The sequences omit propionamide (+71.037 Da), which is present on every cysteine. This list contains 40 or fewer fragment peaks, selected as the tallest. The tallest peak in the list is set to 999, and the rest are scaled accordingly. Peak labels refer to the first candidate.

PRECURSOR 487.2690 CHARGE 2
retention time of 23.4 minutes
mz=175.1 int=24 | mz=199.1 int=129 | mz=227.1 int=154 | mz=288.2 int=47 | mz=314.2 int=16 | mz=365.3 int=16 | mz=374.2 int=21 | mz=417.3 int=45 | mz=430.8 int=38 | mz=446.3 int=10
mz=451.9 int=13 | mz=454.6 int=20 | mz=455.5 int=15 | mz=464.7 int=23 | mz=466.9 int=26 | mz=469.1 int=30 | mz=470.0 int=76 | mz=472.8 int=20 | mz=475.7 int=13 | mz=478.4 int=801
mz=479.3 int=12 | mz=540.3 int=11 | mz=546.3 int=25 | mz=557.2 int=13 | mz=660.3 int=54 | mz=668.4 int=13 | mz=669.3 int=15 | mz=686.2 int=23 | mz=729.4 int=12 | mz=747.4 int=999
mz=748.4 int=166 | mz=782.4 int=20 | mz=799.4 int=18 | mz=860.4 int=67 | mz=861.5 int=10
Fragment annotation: 175.1 y1 +R | 288.2 y2 +I | 417.3 y3 +E | 546.3 y4 +E | 660.3 y5 +N | 747.4 y6 +S | 374.2 y6 2+ | 860.4 y7 +L | 430.8 y7 2+ | 227.1 b2 +IL | 686.2 b6 | 799.4 b7 +I | 668.4 b6-H2O | 199.1 a2 | 478.4 prec-H2O 2+ | 748.4 y6 13C | 861.5 y7 13C
Sequence: ILSNEEIR (prob. 0.99)
Molecular formula: C41H72N12O15 | Monoisotopic mass: 972.5240 Da | Mass error: -0.6 ppm | Intensity explained: 88% | Bonds covered: 7 of 7

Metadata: Sample details: run type: fraction series; organism: Methanosaeta and Candidatus Velamenicoccus archaeovorus (enrichment culture); material: cells; medium: methanogenic medium with limonene as carbon source; extract: 10 000 S pellet (10kS cells); fraction: gel slice 02. Digestion enzyme: trypsin. Peptides were fragmented with CID and the spectra were recorded on LTQ Orbitrap Velos. Fragment tolerance: 0.5 m/z.